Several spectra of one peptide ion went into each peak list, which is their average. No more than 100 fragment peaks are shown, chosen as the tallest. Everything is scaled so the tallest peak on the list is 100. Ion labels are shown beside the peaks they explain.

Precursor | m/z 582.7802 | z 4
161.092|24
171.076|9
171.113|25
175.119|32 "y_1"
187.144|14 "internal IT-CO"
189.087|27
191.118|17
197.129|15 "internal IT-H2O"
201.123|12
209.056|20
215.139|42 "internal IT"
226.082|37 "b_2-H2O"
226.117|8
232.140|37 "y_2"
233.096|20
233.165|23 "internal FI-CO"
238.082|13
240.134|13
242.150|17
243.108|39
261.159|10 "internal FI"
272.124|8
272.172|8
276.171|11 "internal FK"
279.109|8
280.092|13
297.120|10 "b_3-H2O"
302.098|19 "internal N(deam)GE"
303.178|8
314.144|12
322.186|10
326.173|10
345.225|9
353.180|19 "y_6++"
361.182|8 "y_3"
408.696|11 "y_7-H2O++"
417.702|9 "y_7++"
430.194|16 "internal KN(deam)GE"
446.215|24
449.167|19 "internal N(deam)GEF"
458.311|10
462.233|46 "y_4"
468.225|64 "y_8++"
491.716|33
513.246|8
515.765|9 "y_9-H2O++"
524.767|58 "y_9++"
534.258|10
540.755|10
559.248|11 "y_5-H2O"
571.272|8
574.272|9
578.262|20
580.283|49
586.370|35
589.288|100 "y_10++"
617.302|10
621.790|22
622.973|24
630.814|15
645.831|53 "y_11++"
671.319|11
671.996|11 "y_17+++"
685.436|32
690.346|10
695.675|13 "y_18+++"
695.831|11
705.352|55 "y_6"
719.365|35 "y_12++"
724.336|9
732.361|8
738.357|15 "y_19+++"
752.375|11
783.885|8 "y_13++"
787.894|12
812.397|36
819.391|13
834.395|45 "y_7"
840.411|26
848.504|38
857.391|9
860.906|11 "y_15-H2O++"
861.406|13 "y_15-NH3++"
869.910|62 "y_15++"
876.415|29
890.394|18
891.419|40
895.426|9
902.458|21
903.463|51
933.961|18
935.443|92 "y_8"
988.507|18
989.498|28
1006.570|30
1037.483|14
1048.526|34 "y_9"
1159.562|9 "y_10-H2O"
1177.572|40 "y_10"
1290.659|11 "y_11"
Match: N(deam)QAFKN(deam)GEFIEITEKDTEGR (0.99)
Modifications: deamidation on N1 and deamidation on N6; Elemental formula: C100H154N26O38; Theoretical neutral mass: 2327.0917 Da; Intensity explained: 50%; Bond coverage: 16 of 19; From protein: Alkyl hydroperoxide reductase C (ahpC, P0AE08); Protein's organism: Escherichia coli; Residues whose order the peaks leave open: F4-K5, N6-G7, K15-D16

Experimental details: Sample origin: Escherichia coli. Peptide fragmentation: HCD.